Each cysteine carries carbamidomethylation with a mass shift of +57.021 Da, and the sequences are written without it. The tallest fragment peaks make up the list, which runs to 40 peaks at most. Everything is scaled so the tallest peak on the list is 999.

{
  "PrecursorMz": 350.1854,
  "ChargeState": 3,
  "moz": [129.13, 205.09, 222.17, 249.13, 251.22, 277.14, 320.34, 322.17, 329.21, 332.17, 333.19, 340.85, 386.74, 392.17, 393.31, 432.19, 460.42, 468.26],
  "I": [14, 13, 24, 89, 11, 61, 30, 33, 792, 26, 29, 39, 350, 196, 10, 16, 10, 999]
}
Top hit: IYDPQREK - 99%
Modifications: none
Elemental formula: C46H73N13O15
Calculated monoisotopic mass: 1047.5349 Da
Bond coverage: 3 of 7
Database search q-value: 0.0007
Source protein: DAHP synthetase-chorismate mutase (NWMN_1630, A0A0H3K927)
Residues: 44-51
Taxon: Staphylococcus aureus
Measured neutral mass: 1047.534 Da
Annotation: 329.21 [y(5)^2+] | 386.74 [y(6)^2+ +D] | 468.26 [y(7)^2+ +Y] | 277.14 [b(2) +IY] | 392.17 [b(3) +D] | 320.34 [y(5)-H2O^2+] | 249.13 [a(2)] | 393.31 [b(3) 13C]

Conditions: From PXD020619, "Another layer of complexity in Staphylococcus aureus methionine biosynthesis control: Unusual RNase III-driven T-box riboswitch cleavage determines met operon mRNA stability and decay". Source organism: Staphylococcus aureus subsp. aureus str. Newman. Digestion of the proteins employed trypsin. The fragment scans are low resolution (about ±0.5 m/z).